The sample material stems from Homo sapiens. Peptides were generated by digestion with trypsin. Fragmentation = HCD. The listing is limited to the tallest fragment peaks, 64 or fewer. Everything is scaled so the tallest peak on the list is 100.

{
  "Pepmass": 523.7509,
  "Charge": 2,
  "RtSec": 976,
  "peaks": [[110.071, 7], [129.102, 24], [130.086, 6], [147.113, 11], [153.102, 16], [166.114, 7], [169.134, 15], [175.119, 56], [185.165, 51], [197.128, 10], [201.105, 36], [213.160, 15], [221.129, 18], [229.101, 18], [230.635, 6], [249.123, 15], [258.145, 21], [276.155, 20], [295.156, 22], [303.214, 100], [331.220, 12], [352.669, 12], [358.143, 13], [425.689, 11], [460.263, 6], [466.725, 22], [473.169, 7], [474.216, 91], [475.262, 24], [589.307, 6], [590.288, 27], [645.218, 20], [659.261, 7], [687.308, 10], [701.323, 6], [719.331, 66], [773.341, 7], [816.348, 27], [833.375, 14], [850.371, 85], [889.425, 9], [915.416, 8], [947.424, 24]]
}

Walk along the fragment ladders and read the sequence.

The 2+ precursor ion, m/z 523.7509, has neutral mass 1045.487 Da.

The y-ion series, read from the C-terminus, with a start of 19.018 (water plus a proton):
y1 175.119: +156.101 = R
y2 303.214: +128.095 = K
y4 475.262: +172.048 = possibly D + G
y5 590.288: +115.026 = D
y6 719.331: +129.043 = E
y7 850.371: +131.040 = M
y8 947.424: +97.053 = P
From: last y ion; to: whole peptide (MH+); difference: 99.07 = V

These steps get as far as VPMED<gap 172.048>KR, leaving the gaps open.

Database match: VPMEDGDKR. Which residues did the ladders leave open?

Gap 172.048 -> GD (172.048)
Total: 1045.486 Da calculated, 1045.487 Da from the precursor.

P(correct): 99%
Peaks accounted for: 169.13 a(2), 175.12 y(1), 197.13 b(2), 201.11 internal PM-CO, 229.10 internal PM, 303.21 y(2), 358.14 internal PME, 425.69 y(7) 2+, 473.17 internal PMED, 474.22 y(8) 2+, 475.26 y(4), 590.29 y(5), 645.22 internal PMEDGD, 701.32 y(6)-H2O, 719.33 y(6), 850.37 y(7), 947.42 y(8)